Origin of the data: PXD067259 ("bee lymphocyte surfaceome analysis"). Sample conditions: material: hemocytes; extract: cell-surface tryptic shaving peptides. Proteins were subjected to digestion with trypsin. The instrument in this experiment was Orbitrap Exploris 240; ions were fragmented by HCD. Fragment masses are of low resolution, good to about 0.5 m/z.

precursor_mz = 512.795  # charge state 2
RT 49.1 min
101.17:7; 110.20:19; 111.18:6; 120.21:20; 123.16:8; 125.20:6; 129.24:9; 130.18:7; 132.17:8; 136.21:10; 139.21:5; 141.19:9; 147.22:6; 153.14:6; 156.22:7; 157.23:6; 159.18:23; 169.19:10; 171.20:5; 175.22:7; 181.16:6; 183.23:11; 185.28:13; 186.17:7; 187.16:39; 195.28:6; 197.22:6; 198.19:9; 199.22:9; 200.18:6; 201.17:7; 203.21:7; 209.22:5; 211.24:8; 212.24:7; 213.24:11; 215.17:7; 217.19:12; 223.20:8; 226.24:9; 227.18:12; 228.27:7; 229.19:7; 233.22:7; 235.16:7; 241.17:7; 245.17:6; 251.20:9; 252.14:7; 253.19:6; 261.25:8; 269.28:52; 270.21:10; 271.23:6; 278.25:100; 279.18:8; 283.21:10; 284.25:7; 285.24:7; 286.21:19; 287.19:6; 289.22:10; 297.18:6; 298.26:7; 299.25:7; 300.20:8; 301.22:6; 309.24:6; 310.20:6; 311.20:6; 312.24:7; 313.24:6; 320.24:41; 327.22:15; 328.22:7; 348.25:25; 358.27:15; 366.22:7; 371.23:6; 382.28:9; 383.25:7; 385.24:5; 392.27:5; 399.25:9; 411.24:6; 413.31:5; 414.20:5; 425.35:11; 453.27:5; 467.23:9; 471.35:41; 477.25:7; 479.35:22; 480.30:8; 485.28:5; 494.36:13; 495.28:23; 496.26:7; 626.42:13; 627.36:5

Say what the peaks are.
Imm-H 110.20, Imm-F 120.21, y1 132.17, a2 159.18, b2-H2O 169.19, b2 187.16, y2-H2O 251.20, y2 269.28, b3 286.21, y3 382.28, b4 399.25, y4 479.35, y4 M+1 480.30, y5 626.42, y5 M+1 627.36

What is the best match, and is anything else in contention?
DAVLFPIHI (confident, 99%)

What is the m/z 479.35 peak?
m/z 479.35: y4, the last 4 residues (PIHI), charge 1+.

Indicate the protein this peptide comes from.
Hypoxia up-regulated protein 1 (LOC551763, A0A7M7R7W3), residues 434 to 442.

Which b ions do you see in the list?
b2, b3 and b4.